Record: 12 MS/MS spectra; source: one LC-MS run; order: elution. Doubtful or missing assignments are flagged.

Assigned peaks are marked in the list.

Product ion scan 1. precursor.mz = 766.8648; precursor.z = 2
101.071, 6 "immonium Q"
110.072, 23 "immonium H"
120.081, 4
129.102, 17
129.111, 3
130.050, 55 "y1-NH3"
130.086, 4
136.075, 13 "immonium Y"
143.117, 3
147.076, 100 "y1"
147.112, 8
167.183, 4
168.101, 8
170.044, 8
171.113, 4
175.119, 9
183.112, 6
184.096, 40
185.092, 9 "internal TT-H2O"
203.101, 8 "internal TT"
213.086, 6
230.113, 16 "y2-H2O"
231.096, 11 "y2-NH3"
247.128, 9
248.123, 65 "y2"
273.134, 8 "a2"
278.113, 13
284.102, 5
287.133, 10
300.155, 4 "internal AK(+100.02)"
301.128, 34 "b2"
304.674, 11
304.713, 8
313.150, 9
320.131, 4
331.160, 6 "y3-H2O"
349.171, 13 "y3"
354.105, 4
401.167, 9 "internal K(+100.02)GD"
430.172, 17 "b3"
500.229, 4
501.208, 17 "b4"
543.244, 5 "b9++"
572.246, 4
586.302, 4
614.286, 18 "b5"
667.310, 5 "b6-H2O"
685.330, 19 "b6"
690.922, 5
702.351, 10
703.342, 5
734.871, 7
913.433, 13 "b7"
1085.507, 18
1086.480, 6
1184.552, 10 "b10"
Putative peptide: YHEALAK(+100.02)GDVTTQ (very likely)
Formula: C66H101N17O25 | Precursor mass error: -0.3 ppm | From protein: Superoxide dismutase [Mn], mitochondrial (Sod2, P09671) | Taxon: Mus musculus | Precursor neutral mass: 1531.715 Da

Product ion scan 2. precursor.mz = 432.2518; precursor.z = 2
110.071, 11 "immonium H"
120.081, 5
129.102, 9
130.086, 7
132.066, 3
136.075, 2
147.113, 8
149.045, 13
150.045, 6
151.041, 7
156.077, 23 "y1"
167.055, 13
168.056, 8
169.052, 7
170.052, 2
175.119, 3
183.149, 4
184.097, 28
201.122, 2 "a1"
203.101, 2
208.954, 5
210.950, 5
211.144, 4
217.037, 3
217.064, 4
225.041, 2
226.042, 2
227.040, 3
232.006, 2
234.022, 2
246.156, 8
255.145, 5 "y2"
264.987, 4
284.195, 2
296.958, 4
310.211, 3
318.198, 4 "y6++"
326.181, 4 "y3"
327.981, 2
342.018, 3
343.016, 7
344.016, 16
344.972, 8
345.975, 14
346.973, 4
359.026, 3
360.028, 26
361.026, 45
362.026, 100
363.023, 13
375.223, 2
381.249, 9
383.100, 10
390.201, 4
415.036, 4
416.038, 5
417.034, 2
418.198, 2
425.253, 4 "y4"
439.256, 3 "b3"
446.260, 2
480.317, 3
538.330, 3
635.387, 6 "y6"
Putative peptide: K(+100.02)PLVAVH (toss-up)
Precursor neutral mass: 862.489 Da

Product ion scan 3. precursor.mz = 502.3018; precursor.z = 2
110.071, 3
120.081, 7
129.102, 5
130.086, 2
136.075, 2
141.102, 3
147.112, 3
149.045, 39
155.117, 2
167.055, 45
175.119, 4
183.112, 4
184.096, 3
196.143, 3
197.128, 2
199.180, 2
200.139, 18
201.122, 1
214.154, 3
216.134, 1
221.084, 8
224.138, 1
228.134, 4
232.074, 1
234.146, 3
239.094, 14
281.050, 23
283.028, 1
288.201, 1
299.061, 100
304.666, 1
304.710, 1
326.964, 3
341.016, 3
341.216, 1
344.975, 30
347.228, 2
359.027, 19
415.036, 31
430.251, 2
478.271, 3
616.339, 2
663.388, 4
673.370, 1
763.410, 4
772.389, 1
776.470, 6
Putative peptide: not identified
Precursor neutral mass: 1002.589 Da

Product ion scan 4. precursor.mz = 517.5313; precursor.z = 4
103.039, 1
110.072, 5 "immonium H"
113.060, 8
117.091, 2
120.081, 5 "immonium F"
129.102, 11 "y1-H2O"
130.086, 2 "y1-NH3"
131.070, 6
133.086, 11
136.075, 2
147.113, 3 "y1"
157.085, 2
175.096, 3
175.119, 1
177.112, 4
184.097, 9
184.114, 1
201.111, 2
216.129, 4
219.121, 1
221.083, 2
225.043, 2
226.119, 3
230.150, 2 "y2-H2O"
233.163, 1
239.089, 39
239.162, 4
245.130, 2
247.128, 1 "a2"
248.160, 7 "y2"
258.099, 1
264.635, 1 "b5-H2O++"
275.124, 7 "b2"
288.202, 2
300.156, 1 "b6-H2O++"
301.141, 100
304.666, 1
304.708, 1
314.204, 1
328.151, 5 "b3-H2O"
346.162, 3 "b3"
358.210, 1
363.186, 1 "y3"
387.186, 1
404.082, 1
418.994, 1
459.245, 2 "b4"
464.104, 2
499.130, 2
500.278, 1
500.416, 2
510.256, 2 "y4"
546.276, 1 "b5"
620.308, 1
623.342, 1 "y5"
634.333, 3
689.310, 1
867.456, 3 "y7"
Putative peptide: HHAISAK(+100.02)LNKPFLFDTK (toss-up); or HHAISAKLNK(+100.02)PFLFDTK (toss-up)
Too few site-determining ions to place the modification firmly.
From protein: Calnexin (Canx, P35564) | Taxon: Mus musculus | Precursor neutral mass: 2066.096 Da

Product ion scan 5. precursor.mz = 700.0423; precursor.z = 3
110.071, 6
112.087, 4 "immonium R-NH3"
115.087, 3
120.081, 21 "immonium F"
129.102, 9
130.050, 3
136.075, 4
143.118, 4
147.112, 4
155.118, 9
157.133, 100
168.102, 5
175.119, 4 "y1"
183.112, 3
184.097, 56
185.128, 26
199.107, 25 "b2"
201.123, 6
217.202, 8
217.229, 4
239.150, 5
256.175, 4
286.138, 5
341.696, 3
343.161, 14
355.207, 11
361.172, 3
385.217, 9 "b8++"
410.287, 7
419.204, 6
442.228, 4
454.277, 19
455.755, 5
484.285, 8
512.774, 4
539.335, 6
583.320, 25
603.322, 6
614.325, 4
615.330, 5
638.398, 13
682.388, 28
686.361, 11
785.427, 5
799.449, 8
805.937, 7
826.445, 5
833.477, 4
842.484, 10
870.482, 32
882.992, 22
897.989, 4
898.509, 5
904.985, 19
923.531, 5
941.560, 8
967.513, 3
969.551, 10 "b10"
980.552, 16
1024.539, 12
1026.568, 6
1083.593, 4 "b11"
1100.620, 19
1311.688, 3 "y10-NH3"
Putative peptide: TPKGTQGVVTNFEIFRM(+15.99)R isolated at M+1 (long shot); or TLEHRGFKLNIWDVGGQK (long shot)
More than one peptide fits the precursor and some of the fragments.
Precursor neutral mass: 2097.105 Da (M+1 peak)

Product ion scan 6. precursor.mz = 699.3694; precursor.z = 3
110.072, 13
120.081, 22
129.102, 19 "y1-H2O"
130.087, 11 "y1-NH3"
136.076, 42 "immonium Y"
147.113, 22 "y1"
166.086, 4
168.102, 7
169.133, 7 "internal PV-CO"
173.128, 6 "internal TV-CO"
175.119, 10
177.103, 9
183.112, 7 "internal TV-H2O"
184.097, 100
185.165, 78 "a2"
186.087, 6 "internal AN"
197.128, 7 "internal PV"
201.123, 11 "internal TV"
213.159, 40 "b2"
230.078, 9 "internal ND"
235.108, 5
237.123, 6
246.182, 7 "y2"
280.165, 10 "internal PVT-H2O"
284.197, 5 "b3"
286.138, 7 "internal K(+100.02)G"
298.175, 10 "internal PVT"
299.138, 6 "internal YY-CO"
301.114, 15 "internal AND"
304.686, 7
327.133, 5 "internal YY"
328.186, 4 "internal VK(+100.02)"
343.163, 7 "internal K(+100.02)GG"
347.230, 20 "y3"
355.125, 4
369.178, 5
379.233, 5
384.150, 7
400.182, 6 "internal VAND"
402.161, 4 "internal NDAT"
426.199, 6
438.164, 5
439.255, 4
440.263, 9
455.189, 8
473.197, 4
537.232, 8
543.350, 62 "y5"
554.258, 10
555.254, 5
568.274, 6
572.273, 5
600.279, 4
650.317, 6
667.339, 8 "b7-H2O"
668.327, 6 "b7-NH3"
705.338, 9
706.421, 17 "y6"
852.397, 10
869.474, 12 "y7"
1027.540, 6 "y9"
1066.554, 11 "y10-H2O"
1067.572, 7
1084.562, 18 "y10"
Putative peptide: IVANDATVK(+100.02)GGTYYPVTVK (very likely)
Formula: C95H150N22O31 | Precursor mass error: +1.3 ppm | From protein: Methylcrotonoyl-CoA carboxylase beta chain, mitochondrial (Mccc2, Q3ULD5) | Taxon: Mus musculus | Precursor neutral mass: 2095.086 Da

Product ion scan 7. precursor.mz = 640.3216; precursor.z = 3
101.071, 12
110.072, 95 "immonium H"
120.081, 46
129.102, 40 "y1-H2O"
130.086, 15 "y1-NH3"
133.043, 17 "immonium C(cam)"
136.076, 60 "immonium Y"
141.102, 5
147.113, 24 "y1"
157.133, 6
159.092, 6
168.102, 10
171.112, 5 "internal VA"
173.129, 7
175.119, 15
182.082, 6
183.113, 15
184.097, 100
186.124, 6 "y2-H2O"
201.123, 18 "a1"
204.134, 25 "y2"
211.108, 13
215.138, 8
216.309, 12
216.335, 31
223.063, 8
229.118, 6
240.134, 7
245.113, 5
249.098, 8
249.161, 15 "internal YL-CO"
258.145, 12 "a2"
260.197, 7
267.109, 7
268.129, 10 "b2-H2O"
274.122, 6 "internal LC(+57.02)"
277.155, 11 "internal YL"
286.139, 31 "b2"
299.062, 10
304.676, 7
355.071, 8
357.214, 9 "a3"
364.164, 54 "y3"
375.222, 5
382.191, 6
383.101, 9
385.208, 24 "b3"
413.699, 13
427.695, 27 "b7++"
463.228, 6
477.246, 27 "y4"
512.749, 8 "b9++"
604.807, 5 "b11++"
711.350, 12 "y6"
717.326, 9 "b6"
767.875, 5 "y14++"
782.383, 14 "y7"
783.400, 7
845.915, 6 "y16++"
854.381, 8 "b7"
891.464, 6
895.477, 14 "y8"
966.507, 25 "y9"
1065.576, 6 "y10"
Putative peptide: K(+100.02)GVTAC(+57.02)HVALAAYLC(+57.02)GK (very likely)
Formula: C83H135N23O25S2 | Precursor mass error: -0.6 ppm | From protein: Thiosulfate sulfurtransferase (Tst, P52196) | Taxon: Mus musculus | Precursor neutral mass: 1917.943 Da

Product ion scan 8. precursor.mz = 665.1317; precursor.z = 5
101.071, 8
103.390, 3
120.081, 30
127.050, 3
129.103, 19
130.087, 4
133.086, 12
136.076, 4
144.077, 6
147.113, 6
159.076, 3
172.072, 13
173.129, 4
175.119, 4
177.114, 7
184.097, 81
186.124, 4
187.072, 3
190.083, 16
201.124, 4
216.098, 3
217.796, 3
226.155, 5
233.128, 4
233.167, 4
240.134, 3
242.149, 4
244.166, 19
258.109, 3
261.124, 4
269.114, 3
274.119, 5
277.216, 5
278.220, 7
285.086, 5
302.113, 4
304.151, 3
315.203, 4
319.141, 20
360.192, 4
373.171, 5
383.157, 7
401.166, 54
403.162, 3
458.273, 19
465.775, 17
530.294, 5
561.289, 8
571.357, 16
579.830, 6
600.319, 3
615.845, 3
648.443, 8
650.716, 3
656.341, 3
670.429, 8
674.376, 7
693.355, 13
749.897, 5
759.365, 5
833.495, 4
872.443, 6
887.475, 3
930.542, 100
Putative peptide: unassigned
Precursor neutral mass: 3320.622 Da

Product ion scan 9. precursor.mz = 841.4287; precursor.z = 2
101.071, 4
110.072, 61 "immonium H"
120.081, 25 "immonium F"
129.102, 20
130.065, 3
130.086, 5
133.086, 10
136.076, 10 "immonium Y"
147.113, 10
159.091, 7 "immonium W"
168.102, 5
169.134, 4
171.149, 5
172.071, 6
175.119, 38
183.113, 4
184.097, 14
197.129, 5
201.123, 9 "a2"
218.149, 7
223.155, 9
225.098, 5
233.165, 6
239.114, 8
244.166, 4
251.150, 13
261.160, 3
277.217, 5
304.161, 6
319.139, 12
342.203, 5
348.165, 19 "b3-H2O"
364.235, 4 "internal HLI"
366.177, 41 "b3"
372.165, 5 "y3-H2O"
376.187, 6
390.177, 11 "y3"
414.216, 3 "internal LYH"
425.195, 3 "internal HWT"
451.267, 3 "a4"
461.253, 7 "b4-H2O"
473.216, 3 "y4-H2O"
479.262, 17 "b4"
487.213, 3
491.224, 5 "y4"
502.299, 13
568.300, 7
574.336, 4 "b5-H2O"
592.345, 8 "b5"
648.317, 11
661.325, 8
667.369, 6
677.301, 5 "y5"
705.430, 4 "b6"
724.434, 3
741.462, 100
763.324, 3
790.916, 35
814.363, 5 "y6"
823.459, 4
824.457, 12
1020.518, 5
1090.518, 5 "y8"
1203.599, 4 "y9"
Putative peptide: EVHLILYHWTHSF (near certain)
Formula: C82H112N20O19 | Precursor mass error: +0.9 ppm | From protein: Ganglioside-induced differentiation-associated protein 1 (Gdap1, O88741) | Taxon: Mus musculus | Precursor neutral mass: 1680.843 Da

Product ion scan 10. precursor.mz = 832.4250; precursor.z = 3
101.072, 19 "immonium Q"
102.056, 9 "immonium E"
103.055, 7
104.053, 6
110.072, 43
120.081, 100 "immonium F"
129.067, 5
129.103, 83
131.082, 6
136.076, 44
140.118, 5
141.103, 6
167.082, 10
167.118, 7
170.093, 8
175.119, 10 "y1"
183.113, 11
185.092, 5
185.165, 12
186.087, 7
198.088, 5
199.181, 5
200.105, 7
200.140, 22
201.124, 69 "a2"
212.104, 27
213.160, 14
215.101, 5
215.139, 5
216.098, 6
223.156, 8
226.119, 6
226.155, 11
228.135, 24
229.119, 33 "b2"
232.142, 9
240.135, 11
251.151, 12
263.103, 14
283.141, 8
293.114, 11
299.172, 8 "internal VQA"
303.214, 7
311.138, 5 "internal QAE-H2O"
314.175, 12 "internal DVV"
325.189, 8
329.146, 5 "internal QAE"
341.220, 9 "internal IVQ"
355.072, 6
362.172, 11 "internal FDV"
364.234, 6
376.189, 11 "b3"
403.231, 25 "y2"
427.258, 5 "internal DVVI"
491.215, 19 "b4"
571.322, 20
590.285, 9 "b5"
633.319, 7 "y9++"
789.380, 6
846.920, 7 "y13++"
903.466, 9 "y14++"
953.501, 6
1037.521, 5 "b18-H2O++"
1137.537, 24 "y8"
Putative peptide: DLFDVVIVQAEKPNFFNDK(+100.02)R isolated at M+1 (very likely); or DLFDVVIVQAEK(+100.02)PNFFNDKR isolated at M+1 (long shot)
Too few site-determining ions to place the modification firmly.
Formula: C114H172N28O35 | Precursor neutral mass: 2494.253 Da (M+1 peak)

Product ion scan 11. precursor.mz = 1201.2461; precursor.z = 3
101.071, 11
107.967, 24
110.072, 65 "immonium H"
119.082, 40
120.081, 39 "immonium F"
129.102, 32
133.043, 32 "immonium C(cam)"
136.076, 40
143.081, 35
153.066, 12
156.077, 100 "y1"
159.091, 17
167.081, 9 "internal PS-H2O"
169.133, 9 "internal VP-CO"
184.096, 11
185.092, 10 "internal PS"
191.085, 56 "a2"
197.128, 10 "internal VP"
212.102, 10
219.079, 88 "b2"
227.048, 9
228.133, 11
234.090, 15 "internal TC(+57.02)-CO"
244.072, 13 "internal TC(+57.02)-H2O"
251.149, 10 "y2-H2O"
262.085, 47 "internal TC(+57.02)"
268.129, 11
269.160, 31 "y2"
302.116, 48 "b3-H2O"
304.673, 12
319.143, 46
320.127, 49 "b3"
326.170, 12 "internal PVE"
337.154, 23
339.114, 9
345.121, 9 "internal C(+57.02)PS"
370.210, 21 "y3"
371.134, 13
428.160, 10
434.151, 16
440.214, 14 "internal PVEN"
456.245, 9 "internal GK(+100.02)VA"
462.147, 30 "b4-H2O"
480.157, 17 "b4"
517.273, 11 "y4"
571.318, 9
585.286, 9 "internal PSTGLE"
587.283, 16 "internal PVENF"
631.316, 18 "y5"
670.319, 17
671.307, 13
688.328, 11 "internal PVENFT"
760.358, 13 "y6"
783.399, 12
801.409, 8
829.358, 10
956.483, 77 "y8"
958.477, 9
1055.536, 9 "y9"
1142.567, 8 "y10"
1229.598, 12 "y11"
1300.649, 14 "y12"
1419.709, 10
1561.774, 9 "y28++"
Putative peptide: SMTC(+57.02)PSTGLEEDVLFHIGK(+100.02)VASSVPVENFTIH (toss-up)
Precursor neutral mass: 3600.716 Da

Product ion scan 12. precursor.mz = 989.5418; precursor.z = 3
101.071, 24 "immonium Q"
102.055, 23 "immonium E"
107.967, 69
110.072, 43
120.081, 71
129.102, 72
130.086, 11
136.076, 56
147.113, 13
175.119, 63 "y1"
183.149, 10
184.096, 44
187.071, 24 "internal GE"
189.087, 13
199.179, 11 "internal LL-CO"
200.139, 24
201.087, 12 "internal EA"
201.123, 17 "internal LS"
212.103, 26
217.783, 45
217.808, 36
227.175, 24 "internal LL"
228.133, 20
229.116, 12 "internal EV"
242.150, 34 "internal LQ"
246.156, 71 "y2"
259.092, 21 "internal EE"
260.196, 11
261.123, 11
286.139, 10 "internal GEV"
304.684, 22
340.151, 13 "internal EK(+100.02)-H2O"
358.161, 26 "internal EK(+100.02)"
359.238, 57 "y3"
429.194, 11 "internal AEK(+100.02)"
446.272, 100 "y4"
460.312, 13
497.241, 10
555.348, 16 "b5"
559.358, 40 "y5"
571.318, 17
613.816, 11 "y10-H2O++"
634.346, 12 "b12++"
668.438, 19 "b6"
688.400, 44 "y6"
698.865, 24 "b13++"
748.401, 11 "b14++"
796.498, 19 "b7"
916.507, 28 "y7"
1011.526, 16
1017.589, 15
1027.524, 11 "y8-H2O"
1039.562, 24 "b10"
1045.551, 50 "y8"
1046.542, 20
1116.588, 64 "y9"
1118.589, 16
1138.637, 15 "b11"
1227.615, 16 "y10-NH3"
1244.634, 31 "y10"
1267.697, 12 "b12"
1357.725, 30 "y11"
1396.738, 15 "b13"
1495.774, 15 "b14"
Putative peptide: KLEALLQGGEVEEVILQAEK(+100.02)ELSLAR isolated at M+1 (very likely)
Formula: C130H221N33O45 | From protein: NADH dehydrogenase [ubiquinone] 1 alpha subcomplex subunit 5 (Ndufa5, Q9CPP6) | Taxon: Mus musculus | Precursor neutral mass: 2965.604 Da (M+1 peak)

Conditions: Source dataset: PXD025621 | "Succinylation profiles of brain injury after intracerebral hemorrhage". The sample comes from Mus musculus. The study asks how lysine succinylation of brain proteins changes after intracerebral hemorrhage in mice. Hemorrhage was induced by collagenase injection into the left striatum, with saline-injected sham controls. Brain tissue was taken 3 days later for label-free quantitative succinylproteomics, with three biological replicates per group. Brain tissue lysed in urea buffer with nicotinamide and trichostatin A, trypsin-digested, succinyllysine peptides enriched with antibody beads, C18 ZipTip desalting; EASY-nLC 1200 reverse-phase gradient, Q Exactive HF(-X) data-dependent HCD, label-free quantification. Sample details: strain: C57BL/6; material: brain tissue; treatment: sham (saline injection); time: 3 days after surgery; extract: succinyllysine-enriched peptides. The protein sample was treated with trypsin for digestion. The measurements used Q Exactive HF as the mass spectrometer and HCD for fragmentation.